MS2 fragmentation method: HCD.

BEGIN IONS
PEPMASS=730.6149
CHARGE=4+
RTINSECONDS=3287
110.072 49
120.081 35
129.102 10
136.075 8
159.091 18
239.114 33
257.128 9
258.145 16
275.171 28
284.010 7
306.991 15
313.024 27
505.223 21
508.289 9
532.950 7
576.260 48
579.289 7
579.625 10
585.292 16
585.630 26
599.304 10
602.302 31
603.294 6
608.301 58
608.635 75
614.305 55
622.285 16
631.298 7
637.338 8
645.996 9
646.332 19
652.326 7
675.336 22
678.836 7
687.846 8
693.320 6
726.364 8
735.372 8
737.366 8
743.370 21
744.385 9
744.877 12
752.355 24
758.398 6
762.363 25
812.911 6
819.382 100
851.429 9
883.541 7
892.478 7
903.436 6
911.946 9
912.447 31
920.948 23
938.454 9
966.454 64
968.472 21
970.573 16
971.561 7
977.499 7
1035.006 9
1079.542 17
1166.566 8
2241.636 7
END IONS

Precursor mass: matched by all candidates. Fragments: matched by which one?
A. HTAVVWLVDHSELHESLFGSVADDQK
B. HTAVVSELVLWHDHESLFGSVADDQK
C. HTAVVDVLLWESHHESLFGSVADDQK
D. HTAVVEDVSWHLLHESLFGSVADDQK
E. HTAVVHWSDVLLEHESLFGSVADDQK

Pick D, HTAVVEDVSWHLLHESLFGSVADDQK.

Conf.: 0.99
Fragment matches:
275.171: y2
505.223: y4
576.260: y5
675.336: y6
762.363: y7
819.382: y8
966.454: y9
1079.542: y10
1166.566: y11
599.304: y16^3
1035.006: y18^2
239.114: b2
508.289: b5
637.338: b6
752.355: b7
851.429: b8
938.454: b9
631.298: b11^2
687.846: b12^2
744.385: b13^2
812.911: b14^2
585.292: b15^3
920.948: b16^2
614.305: b16^3
977.499: b17^2
129.102: y1-H2O
258.145: y2-NH3
622.285: b11-H2O^2
678.836: b12-H2O^2
735.372: b13-H2O^2
911.946: b16-H2O^2
968.472: b17-H2O^2
726.364: parent-NH3^4
110.072: imm H
120.081: imm F
159.091: imm W
585.630: b15^3 iso1